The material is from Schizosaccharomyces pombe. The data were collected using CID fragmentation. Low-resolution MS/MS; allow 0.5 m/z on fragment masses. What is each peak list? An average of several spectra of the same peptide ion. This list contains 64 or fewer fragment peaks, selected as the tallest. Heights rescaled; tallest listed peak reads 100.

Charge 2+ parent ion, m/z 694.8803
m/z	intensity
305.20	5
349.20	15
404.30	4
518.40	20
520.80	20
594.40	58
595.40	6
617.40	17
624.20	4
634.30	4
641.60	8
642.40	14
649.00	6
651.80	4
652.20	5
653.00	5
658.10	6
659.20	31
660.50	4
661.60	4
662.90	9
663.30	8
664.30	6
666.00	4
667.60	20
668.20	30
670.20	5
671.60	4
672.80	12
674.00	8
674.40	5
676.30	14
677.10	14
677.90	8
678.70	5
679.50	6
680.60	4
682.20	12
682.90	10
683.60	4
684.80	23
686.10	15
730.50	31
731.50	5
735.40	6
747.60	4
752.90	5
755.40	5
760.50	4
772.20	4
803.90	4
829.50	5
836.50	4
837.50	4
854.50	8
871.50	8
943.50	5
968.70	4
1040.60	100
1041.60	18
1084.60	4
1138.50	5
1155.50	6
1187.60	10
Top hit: SNFPNVLVNVASK - 99%
Formula: C62H101N17O19
Matched intensity: 57%
Bonds covered: 10 of 12
Protein match: Ataxin-10 homolog (mug160, Q09888)
Protein positions: 167-179
Taxon: Schizosaccharomyces pombe
Matched peaks:
305.20	5	y_3
349.20	15	b_3
404.30	4	y_4
518.40	20	y_5
520.80	20	y_10++
594.40	58	y_11++
595.40	6	n/a
617.40	17	y_6
624.20	4	n/a
634.30	4	n/a
641.60	8	n/a
642.40	14	b_6-NH3 or y_12-H2O++
649.00	6	n/a
651.80	4	n/a
652.20	5	n/a
653.00	5	n/a
658.10	6	n/a
659.20	31	b_6
660.50	4	n/a
661.60	4	n/a
662.90	9	n/a
663.30	8	n/a
664.30	6	n/a
666.00	4	n/a
667.60	20	n/a
668.20	30	n/a
670.20	5	n/a
671.60	4	n/a
672.80	12	n/a
674.00	8	n/a
674.40	5	n/a
676.30	14	n/a
677.10	14	n/a
677.90	8	n/a
678.70	5	n/a
679.50	6	n/a
680.60	4	n/a
682.20	12	n/a
682.90	10	n/a
683.60	4	n/a
684.80	23	n/a
686.10	15	precursor-H2O++
730.50	31	y_7
731.50	5	y_7 iso1
735.40	6	n/a
747.60	4	n/a
752.90	5	n/a
755.40	5	b_7-NH3
760.50	4	n/a
772.20	4	n/a
803.90	4	n/a
829.50	5	y_8
836.50	4	n/a
837.50	4	n/a
854.50	8	b_8-NH3
871.50	8	b_8
943.50	5	y_9
968.70	4	n/a
1040.60	100	y_10
1041.60	18	y_10 iso1
1084.60	4	b_10
1138.50	5	n/a
1155.50	6	b_11
1187.60	10	y_11